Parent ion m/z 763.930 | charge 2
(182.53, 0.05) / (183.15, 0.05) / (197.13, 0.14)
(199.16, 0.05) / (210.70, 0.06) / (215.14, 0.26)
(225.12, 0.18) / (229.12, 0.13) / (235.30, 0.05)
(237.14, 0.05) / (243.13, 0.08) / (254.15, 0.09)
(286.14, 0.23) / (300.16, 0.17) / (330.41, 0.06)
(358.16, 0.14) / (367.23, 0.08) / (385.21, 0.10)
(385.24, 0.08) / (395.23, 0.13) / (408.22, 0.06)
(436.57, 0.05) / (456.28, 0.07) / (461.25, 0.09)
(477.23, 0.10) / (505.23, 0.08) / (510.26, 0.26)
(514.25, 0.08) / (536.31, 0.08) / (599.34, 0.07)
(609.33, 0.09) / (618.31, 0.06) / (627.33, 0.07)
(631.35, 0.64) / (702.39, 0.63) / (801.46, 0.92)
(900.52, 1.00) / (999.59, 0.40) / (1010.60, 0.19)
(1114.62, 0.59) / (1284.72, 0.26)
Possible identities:
1. ELGLDVVVAGLANTR | 0.99
Elemental formula: C66H115N19O22; Calculated monoisotopic mass: 1525.8464 Da; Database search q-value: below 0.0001; Source protein: Aspartokinase/homoserine dehydrogenase (CT2030, Q8KAX1); Position in protein: 494-508; Protein's organism: Chlorobaculum tepidum; Order not fixed by the main ion series: E1-L2, G10-L11, A12-R15
Peak identities:
(182.53, 0.05) = ? / (183.15, 0.05) = ? / (197.13, 0.14) = ?
(199.16, 0.05) = ? / (210.70, 0.06) = ? / (215.14, 0.26) = a2
(225.12, 0.18) = b2-H2O / (229.12, 0.13) = LD internal / (235.30, 0.05) = ?
(237.14, 0.05) = ? / (243.13, 0.08) = b2 / (254.15, 0.09) = ?
(286.14, 0.23) = GLD internal / (300.16, 0.17) = b3 / (330.41, 0.06) = ?
(358.16, 0.14) = ? / (367.23, 0.08) = ? / (385.21, 0.10) = GLDV internal
(385.24, 0.08) = ? / (395.23, 0.13) = b4-H2O / (408.22, 0.06) = ?
(436.57, 0.05) = ? / (456.28, 0.07) = ? / (461.25, 0.09) = y4
(477.23, 0.10) = ? / (505.23, 0.08) = ? / (510.26, 0.26) = b5-H2O
(514.25, 0.08) = ? / (536.31, 0.08) = ? / (599.34, 0.07) = a6
(609.33, 0.09) = b6-H2O / (618.31, 0.06) = ? / (627.33, 0.07) = b6
(631.35, 0.64) = y6 / (702.39, 0.63) = y7 / (801.46, 0.92) = y8
(900.52, 1.00) = y9 / (999.59, 0.40) = y10 / (1010.60, 0.19) = ?
(1114.62, 0.59) = y11 / (1284.72, 0.26) = y13

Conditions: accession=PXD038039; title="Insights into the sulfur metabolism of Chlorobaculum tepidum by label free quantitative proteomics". The sample analysed here came from Chlorobaculum tepidum TLS. Conditions of this sample: material: whole cell lysate; time: 40 hours post incubation. Cleavage enzyme: trypsin. MS/MS fragmentation: HCD.